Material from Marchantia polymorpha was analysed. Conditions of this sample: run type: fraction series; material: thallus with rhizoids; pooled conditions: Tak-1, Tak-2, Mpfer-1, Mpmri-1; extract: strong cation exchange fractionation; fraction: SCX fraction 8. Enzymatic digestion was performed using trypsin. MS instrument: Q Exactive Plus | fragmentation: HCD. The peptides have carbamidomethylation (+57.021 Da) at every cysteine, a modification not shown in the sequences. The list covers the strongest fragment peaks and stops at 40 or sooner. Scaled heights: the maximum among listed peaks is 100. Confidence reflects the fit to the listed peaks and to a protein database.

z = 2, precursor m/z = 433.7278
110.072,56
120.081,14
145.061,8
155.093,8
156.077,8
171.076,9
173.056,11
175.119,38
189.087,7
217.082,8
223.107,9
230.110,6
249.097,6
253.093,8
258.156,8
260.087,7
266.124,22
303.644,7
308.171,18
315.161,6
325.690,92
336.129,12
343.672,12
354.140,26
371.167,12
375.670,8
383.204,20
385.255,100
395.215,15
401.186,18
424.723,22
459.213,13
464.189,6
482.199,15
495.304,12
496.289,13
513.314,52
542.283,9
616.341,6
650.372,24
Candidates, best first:
1. TDHQPIR - 0.95
Mods: none | Formula: C36H59N13O12 | Matched intensity: 71% | Protein: Small ribosomal subunit protein uS2 (AXG93_4751s1100, A0A176VH07) | Measured neutral mass: 865.441 Da
Peak assignments: {"110.072": "immonium H", "175.119": "y1", "189.087": "a2", "217.082": "b2", "253.093": "internal DH", "266.124": "internal HQ", "325.690": "y5(2+)", "336.129": "b3-H2O", "354.140": "b3", "383.204": "y6(2+)", "385.255": "y3", "424.723": "precursor-H2O(2+)", "464.189": "b4-H2O", "482.199": "b4", "495.304": "y4-H2O", "496.289": "y4-NH3", "513.314": "y4", "650.372": "y5"}